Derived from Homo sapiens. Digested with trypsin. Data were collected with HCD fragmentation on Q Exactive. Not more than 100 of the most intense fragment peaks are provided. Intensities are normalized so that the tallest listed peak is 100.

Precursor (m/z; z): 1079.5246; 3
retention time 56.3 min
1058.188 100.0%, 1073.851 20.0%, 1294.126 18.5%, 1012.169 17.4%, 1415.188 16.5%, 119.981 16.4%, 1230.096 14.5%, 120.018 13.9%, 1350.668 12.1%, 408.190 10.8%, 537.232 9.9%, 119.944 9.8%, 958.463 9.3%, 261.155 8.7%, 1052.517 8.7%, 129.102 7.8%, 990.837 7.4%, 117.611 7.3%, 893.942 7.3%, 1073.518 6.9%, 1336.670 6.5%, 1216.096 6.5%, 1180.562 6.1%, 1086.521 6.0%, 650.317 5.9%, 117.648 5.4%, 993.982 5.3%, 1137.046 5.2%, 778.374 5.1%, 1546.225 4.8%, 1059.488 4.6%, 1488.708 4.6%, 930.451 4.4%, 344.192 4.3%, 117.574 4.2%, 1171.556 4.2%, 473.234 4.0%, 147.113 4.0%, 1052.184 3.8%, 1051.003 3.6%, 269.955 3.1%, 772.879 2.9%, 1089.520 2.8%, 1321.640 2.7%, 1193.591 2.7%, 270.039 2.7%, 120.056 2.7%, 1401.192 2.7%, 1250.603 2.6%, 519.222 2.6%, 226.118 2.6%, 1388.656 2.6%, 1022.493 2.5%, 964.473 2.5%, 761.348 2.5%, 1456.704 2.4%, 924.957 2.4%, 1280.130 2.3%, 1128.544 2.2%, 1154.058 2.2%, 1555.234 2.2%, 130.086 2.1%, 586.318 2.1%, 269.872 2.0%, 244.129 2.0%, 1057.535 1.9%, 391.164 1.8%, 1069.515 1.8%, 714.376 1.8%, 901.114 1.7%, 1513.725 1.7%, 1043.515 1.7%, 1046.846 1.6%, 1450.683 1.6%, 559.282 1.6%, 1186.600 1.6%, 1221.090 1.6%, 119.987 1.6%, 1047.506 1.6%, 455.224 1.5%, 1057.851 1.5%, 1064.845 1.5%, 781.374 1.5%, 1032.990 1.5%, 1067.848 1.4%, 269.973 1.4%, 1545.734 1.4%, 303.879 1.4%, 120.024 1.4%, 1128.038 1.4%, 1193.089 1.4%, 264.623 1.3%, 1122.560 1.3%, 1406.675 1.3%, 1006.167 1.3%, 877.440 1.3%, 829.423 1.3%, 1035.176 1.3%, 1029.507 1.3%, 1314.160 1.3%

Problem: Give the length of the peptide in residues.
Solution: 29 amino acid residues.

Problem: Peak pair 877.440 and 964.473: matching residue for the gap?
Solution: Between the peaks lies a gap of 87.033, matching serine (S), for which the residue mass is 87.032.

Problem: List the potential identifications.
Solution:
- SDLSRELEEISERLEEAGGATSVQIEM[Oxidation]NK - 99%

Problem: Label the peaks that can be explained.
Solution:
  1058.188 precursor-64(3+)
  1073.851 precursor-17(3+)
  1294.126 b24(2+)
  1012.169 y27(3+)
  1415.188 b26(2+)
  1230.096 b23(2+)
  1350.668 b25(2+)
  408.190 y3
  537.232 y4
  958.463 b16(2+)
  261.155 y2
  129.102 y1-18
  893.942 b15(2+)
  1073.518 precursor-18(3+)
  1180.562 b22(2+)
  1086.521 b20(2+)
  650.317 y5
  993.982 b17(2+)
  1137.046 b21(2+)
  778.374 y6
  1546.225 b28(2+) isotope
  1059.488 b9
  1488.708 b27(2+)
  930.451 b8
  344.192 y3-64
  1171.556 b22-18(2+)
  473.234 y4-64
  147.113 y1
  1051.003 b19(2+)
  772.879 b13(2+)
  1321.640 y13
  1193.591 y11
  1250.603 y12
  519.222 y4-18
  1388.656 b12
  1022.493 b18(2+)
  964.473 y8
  761.348 y6-17
  924.957 y17(2+)
  1128.544 b21-18(2+) isotope
  1154.058 y21(2+)
  130.086 y1-17
  586.318 y5-64
  244.129 y2-17
  391.164 y3-17
  714.376 y6-64
  1450.683 y14
  559.282 b5
  1186.600 y12-64
  1221.090 b23-18(2+)
  1047.506 y9-18
  1032.990 y19(2+)
  1545.734 b28(2+)
  1128.038 b21-18(2+)
  1406.675 b26-17(2+)
  877.440 y7
  829.423 b14(2+)